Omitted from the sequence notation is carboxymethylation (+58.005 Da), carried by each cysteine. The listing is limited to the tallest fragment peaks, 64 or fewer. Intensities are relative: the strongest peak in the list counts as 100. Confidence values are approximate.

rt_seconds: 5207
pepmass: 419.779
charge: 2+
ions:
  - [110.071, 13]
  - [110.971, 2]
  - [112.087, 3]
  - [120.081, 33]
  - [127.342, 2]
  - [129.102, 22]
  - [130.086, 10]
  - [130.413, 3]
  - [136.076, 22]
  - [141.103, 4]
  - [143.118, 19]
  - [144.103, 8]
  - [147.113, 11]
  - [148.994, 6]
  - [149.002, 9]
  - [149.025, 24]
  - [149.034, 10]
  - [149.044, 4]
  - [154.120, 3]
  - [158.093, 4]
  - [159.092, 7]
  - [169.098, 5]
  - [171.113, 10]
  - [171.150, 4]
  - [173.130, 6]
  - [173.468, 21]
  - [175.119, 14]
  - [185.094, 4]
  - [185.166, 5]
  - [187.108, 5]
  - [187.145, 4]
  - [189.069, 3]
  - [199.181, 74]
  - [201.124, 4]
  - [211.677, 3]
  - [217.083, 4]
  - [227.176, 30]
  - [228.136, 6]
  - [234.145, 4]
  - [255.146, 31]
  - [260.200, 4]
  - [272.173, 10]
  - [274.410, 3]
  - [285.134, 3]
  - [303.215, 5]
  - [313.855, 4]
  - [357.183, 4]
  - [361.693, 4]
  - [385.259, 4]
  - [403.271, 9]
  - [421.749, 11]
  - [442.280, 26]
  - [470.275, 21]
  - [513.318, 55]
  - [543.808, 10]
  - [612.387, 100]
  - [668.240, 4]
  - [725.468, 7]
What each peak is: 612.39 (y6+); 199.18 (a2+); 513.32 (y5+); 255.15 (y2-NH3+); 227.18 (b2+); 442.28 (y4+); 143.12 (int(VA-CO)); 175.12 (y1+); 272.17 (y2+); 171.11 (int(VA)); 725.47 (y7+); 228.14 (int(VAG)); 385.26 (y3+); 158.09 (y1-NH3+); 112.09 (immonium R-NH3)
Suggested sequence: LIVAGLPR
Posterior probability: 0.99
Could also be: none
Mods: none; Chemical formula: C39H71N11O9; Calculated mass: 837.5436 Da; From protein: Neogenin (NEO1, Q92859); Protein positions: 146-153; Neutral mass: 837.543 Da

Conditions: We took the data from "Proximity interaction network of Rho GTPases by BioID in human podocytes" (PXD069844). Species of origin: Homo sapiens. Peptides were produced with trypsin as the protease. Spectra from Orbitrap Fusion.